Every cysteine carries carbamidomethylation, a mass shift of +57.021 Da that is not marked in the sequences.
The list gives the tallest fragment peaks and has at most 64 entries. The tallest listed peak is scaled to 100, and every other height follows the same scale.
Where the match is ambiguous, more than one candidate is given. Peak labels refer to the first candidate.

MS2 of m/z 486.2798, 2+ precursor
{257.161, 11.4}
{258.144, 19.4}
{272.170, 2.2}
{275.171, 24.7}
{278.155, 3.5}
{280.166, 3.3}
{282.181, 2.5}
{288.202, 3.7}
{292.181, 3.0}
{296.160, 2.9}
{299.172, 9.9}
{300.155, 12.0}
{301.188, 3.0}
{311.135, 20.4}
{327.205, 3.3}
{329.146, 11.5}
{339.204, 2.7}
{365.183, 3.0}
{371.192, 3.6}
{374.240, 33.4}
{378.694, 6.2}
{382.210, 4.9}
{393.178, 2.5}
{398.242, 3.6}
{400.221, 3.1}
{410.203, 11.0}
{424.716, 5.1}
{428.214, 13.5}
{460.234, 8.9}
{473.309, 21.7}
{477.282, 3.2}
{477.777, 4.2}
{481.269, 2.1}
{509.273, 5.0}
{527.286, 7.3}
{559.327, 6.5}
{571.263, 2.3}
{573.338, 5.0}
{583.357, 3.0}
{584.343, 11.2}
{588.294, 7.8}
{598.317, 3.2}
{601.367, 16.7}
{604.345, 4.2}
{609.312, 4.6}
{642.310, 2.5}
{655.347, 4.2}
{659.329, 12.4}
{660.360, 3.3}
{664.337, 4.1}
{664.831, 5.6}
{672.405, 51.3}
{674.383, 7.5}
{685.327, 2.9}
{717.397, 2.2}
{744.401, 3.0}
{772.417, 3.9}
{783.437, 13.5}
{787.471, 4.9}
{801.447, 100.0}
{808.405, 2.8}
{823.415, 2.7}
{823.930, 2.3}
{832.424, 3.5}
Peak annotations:
y2-H2O 257.161
y2-NH3 258.144
y2 275.171
int(AQV) 299.172
b3 300.155
y5 2+ 301.188
int(EAQ-H2O) 311.135
int(QVV) 327.205
int(EAQ) 329.146
b4 371.192
y3 374.240
int(AQVV) 398.242
int(EAQV) 428.214
y4 473.309
y5-NH3 584.343
b6 598.317
y5 601.367
y6 672.405
y7-H2O 783.437
y7 801.447
Peptide matches:
  GIEAQVVQK (0.99)
Modified residues: none; Elemental formula: C42H74N12O14; Theoretical neutral mass: 970.5447 Da; Precursor error: +0.3 ppm; Bonds covered: 6 of 8; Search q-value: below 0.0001; Observed mass: 970.545 Da; Order not shown by the fragments: G1-I2, Q8-K9

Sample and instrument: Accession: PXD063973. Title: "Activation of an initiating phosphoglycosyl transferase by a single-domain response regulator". The sample material stems from Myxococcus xanthus DK 1622. Conditions of this sample: strain: DK1622 background; material: cells. The protein sample was treated with trypsin for digestion. Precursors were fragmented using HCD; instrument: Orbitrap Exploris 480.